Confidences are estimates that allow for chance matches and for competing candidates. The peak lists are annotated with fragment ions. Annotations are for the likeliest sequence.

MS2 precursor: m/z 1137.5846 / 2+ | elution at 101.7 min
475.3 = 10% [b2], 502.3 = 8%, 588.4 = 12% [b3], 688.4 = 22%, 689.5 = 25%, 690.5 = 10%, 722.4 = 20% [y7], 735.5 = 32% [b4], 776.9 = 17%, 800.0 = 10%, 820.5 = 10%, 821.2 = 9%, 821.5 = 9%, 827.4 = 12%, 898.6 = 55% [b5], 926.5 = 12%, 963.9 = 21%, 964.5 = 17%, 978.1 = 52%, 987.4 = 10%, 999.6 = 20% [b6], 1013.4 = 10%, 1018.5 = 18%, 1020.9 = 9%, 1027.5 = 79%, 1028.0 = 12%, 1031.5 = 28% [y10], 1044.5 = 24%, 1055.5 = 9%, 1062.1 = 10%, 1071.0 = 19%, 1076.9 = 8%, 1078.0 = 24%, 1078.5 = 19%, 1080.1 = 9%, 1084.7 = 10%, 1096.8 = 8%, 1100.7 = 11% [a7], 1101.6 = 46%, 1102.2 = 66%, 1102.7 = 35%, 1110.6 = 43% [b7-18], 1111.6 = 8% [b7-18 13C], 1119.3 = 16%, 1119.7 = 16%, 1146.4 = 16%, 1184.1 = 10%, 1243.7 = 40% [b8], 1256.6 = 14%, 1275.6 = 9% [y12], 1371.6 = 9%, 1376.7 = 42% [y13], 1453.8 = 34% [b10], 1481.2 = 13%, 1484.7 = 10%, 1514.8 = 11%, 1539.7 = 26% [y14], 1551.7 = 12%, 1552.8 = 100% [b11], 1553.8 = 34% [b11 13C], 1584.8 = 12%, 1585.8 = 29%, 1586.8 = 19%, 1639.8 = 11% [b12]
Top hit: [TMTpro]-GILFYTEDPIVSSDIVSD
Confidence: 99%
Modified residues: a TMTpro tag on the N-terminus; Chemical formula: C97[13C]7H161N19[15N]2O35; Error: -4.1 ppm; Explained intensity: 39%; Bonds covered: 9 of 17; From protein: NAD-dependent glyceraldehyde-3-phosphate dehydrogenase (KY5_1871c, A0A291Q5A1); Position in protein: 273-290; Species: Streptomyces formicae

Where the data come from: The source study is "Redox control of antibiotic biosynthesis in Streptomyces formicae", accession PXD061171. The origin of the sample is Streptomyces formicae. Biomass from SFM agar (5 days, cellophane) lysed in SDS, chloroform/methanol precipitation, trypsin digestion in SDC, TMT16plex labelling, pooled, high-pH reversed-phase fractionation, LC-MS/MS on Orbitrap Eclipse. Sample details: material: whole-cell biomass; medium: SFM agar; time: 5 days growth. Peptides were generated by digestion with trypsin. Mass spectrometer: Orbitrap Eclipse. Fragmentation method: CID. Low-resolution MS/MS; allow 0.5 m/z on fragment masses.